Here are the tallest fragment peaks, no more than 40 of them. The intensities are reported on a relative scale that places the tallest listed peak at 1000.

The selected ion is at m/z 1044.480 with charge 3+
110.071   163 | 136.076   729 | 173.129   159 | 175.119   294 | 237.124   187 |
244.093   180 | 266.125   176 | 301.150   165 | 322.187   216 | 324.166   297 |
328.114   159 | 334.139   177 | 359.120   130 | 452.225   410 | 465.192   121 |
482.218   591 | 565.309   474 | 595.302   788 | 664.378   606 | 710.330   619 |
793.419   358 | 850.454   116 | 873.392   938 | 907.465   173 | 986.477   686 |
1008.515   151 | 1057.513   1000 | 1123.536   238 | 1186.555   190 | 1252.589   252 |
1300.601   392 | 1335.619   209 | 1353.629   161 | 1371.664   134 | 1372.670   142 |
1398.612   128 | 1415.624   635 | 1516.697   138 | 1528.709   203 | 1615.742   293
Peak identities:
- y1, 175.119
- y2, 322.187
- y3, 482.218
- y4, 595.302
- y5, 710.330
- y6, 873.392
- y7, 986.477
- y8, 1057.513
- y9, 1186.555
- y10, 1300.601
- y11, 1415.624
- y12, 1528.709
- y13, 1615.742
- b3, 324.166
- b4, 452.225
- b5, 565.309
- b6, 664.378
- b7, 793.419
- b8, 907.465
- b9, 1008.515
- b10, 1123.536
- b11, 1252.589
- b12, 1353.629
- b13, 1516.697
- y3-17, 465.192
- b12-18, 1335.619
- int EN, 244.093
- int HQ, 266.125
- int DNE, 359.120
- imm H, 110.071
- imm Y, 136.076
Leading candidate: SVHQLVENTDETYSIDNEALYDIC(cam)FR, 0.99
PTMs: carbamidomethylation on C24 | Calculated monoisotopic mass: 3130.4190 Da | Species: Homo sapiens | Observed mass: 3130.418 Da

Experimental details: The sample under study is from Homo sapiens. Sample details: clinical group: histologically normal; time: adult; material: frontal cortex; extract: basic reversed-phase peptide fractionation; method: basic reversed-phase fractionation, LTQ Orbitrap Elite; fraction: 08. Ion dissociation was performed by HCD.